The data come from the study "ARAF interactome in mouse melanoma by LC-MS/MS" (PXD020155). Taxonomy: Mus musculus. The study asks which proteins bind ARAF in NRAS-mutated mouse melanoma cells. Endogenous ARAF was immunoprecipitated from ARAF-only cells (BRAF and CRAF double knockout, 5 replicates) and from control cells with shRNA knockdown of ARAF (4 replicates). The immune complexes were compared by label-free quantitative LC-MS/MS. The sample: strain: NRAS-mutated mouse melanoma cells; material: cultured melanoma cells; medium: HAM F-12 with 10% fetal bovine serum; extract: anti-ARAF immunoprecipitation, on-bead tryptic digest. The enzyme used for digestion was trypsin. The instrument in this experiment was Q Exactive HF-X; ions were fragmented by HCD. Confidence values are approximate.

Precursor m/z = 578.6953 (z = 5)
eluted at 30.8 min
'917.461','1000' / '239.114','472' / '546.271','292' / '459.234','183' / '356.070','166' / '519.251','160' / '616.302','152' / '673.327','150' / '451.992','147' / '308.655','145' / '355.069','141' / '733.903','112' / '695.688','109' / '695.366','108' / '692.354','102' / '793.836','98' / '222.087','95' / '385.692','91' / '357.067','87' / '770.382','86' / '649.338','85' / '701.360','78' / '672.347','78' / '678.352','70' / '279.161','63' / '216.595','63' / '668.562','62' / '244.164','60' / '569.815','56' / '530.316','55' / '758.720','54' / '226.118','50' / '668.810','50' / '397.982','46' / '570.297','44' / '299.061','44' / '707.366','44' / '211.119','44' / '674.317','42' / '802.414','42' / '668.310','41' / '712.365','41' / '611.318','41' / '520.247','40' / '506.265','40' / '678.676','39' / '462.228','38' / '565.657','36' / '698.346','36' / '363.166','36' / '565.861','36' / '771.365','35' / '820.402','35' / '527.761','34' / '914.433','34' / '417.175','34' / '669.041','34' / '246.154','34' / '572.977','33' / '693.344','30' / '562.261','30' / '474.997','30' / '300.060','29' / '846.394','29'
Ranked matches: {"GGRPGLSSLPPRGPHHLDNSSPGPGSEAR": "probable, 90%"}
Monoisotopic mass: 2888.4390 Da; Precursor mass error: +0.4 ppm; Cleavages seen: 12 of 28; Protein match: Ataxin-2-like protein (Atxn2l, Q7TQH0); Residues: 369-397
Matched peaks: y2 = 246.154, y6^2 = 308.655, y8^2 = 385.692, y4 = 462.228, y5 = 519.251, b17^3 = 572.977, b18^3 = 611.318, y6 = 616.302, b19^3 = 649.338, y7 = 673.327, b20^3 = 678.352, b21^3 = 707.366, b8 = 712.365, b15^2 = 733.903, b23^3 = 758.720, y8 = 770.382